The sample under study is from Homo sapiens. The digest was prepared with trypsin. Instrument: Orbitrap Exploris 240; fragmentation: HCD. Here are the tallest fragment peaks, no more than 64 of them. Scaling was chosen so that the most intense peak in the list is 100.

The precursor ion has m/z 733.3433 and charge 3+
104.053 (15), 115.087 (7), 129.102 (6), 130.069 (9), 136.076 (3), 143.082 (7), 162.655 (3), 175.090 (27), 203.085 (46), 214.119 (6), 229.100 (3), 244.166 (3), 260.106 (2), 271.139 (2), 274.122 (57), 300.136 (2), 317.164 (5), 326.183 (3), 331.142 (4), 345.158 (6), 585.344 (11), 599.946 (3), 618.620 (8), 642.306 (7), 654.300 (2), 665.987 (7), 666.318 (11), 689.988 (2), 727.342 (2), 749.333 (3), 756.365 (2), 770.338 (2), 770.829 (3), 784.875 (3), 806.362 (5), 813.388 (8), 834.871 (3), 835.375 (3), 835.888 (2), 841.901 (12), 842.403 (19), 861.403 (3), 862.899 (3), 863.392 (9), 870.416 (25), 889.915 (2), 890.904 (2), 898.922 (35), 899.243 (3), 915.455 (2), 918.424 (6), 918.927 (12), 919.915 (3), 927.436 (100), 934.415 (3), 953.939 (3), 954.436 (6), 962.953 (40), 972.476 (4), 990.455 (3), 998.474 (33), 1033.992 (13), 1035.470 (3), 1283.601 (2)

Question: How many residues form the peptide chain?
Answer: Peptide length = 25 residues.

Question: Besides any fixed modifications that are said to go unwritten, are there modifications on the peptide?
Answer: No, none to report.

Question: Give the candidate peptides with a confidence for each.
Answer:
* MAAAGGGGGGGRYYGGGSEGGRAPK: firm, 99%

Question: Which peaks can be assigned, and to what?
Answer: 104.053 [imm(M)], 115.087 [internal AA-CO], 129.102 [y1-H2O], 136.076 [imm(Y)], 143.082 [internal AA], 175.090 [a2], 203.085 [b2], 214.119 [internal AAA], 244.166 [y2], 271.139 [internal AAAG], 274.122 [b3], 317.164 [a4], 345.158 [b4], 585.344 [y6], 642.306 [y22^3], 665.987 [y23^3], 666.318 [y23^3 M+1], 727.342 [precursor-H2O^3], 756.365 [y15^2], 784.875 [y16^2], 813.388 [y17^2], 841.901 [y18^2], 842.403 [y18^2 M+1], 861.403 [y19-H2O^2], 870.416 [y19^2], 889.915 [y20-H2O^2], 898.922 [y20^2], 915.455 [y10], 918.424 [y21-H2O^2], 918.927 [y21-NH3^2], 927.436 [y21^2], 953.939 [y22-H2O^2], 954.436 [y22-NH3^2], 962.953 [y22^2], 972.476 [y11], 998.474 [y23^2], 1033.992 [y24^2]